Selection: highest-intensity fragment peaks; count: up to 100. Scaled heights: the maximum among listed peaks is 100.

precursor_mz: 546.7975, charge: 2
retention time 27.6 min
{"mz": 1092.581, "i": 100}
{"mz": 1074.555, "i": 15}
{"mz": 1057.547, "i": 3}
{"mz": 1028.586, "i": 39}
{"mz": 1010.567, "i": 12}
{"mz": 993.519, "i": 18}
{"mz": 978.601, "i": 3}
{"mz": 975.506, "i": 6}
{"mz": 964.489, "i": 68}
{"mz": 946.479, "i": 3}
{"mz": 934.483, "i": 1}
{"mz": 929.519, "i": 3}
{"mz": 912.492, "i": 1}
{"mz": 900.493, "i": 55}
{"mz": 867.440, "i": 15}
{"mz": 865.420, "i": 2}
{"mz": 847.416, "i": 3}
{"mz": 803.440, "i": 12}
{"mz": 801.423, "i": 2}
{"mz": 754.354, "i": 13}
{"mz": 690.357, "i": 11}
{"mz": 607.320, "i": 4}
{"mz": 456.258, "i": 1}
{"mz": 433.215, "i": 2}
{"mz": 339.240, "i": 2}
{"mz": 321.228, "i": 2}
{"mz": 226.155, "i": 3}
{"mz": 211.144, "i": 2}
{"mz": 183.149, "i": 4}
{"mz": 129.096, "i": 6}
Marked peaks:
b2: 226.155
b3-H2O: 321.228
b3: 339.240
y5: 607.320
y6-CH4SO: 690.357
y6: 754.354
y7-CH4SO: 803.440
y7: 867.440
y8-CH4SO: 900.493
y8-H2O: 946.479
y8: 964.489
b8: 975.506
precursor: 1092.581
Assignment: KPIM(ox)FRGEV
Estimated confidence: very strong, 99%
Other contenders: none in contention
Formula: C49H81N13O13S; Error: +0.6 ppm; Bond coverage: 5 of 8; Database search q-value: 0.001; From protein: Ras GTPase-activating protein-binding protein 2 (G3BP2, Q9UN86); Protein positions: 392-400; Species: Homo sapiens

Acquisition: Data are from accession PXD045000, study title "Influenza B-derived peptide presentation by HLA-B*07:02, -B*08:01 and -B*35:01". The material is from Homo sapiens. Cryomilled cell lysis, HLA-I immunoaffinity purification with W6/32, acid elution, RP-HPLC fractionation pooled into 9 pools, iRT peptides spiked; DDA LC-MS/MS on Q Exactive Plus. Undigested sample; no protease applied.